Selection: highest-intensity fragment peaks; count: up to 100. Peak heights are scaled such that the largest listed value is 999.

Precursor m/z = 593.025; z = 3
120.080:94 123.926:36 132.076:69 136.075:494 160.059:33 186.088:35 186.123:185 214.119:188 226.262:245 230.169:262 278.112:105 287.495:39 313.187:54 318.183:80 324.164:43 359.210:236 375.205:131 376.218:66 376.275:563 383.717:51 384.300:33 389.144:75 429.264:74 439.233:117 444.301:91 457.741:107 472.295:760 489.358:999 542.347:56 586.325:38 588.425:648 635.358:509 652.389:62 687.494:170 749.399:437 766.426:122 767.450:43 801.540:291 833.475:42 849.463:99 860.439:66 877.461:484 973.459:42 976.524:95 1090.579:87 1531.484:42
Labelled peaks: 136.08 (immonium Y), 186.12 (int(VN-CO)), 214.12 (int(VN)), 230.17 (cleaved tag), 278.11 (int(YN)), 313.19 (int(VNV)), 359.21 (b1), 376.28 (y1), 444.30 (a2), 472.30 (b2), 489.36 (y2), 588.43 (y3), 635.36 (b3), 687.49 (y4), 749.40 (b4), 801.54 (y5), 849.46 (a5), 860.44 (b5-NH3), 877.46 (b5), 976.52 (b6), 1090.58 (b7)
Call: (tmt)-EIYNQVNVVLK(tmt) - confident, 99%
Elemental formula: C76[13C]8H139N17[15N]2O22
Monoisotopic mass: 1776.0551 Da
Intensity explained: 79%
Backbone bonds with an ion: 10 of 10
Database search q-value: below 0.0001
Source protein: CYFIP-related Rac1 interactor B (CYRIB, Q9NUQ9)
Measured neutral mass: 1776.053 Da
Order not shown by the fragments: none

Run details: Organism of origin: Homo sapiens. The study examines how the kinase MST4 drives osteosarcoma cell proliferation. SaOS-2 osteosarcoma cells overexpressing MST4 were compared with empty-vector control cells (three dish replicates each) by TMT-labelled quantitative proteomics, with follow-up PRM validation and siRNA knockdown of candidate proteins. Recorded for this sample: strain: SaOS-2; material: osteosarcoma cells; tmt mix: MST4 overexpression and empty vector control, three replicates each. Protease used: trypsin. Fragment spectra were generated by HCD and measured on Orbitrap Fusion.